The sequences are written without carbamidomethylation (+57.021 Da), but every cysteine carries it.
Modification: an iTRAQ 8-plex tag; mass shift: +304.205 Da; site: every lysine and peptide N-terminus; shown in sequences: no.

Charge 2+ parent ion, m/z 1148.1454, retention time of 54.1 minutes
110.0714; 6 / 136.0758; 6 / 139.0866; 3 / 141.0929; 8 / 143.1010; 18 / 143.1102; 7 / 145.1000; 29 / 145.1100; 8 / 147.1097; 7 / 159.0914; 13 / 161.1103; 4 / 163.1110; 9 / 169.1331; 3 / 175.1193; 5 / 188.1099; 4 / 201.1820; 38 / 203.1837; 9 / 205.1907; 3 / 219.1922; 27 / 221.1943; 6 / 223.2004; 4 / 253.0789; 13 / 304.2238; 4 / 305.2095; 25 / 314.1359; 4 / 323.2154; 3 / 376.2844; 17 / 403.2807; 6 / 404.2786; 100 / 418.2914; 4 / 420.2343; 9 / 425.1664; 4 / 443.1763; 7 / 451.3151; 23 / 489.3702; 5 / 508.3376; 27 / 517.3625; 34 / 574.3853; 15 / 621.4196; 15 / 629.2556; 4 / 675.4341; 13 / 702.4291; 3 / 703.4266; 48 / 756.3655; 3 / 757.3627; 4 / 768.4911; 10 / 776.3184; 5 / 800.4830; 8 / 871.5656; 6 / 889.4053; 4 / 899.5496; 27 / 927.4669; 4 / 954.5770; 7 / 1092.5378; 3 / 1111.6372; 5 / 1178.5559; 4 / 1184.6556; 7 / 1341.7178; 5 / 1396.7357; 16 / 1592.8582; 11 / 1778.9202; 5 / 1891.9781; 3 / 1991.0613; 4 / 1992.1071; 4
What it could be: {"VIGEPVPDTEWFLGK": "99%"}
PTMs: only the fixed ones | Theoretical neutral mass: 2294.2772 Da | Intensity explained: 61% | Backbone bonds with an ion: 12 of 14 | From protein: Projectin (C7M84_009914, A0A423T5F8) | Taxon: Penaeus vannamei | Measured neutral mass: 2294.276 Da | Order not shown by the fragments: P7-D8, T9-E10
Assignments: immonium W (159.0914) | tag ion (305.2095) | PDT internal (314.1359) | a1 (376.2844) | b1 (404.2786) | PDTE internal (443.1763) | y1 (451.3151) | a2 (489.3702) | y2 (508.3376) | b2 (517.3625) | b3 (574.3853) | y3 (621.4196) | PDTEW internal (629.2556) | a4 (675.4341) | b4 (703.4266) | y4 (768.4911) | PDTEWF internal (776.3184) | b5 (800.4830) | b6 (899.5496) | y5 (954.5770) | b8 (1111.6372) | y7 (1184.6556) | b10 (1341.7178) | y9 (1396.7357) | y11 (1592.8582) | y13 (1778.9202)

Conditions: Taxonomy: Penaeus vannamei. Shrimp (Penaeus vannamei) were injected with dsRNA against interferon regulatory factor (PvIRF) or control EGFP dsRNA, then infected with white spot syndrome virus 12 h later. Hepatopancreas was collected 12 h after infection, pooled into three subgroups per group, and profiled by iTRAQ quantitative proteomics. Sample conditions: material: hepatopancreas; treatment: white spot syndrome virus infection; time: 12 h post infection. The protease used was trypsin. Mass spectrometer used: Q Exactive HF.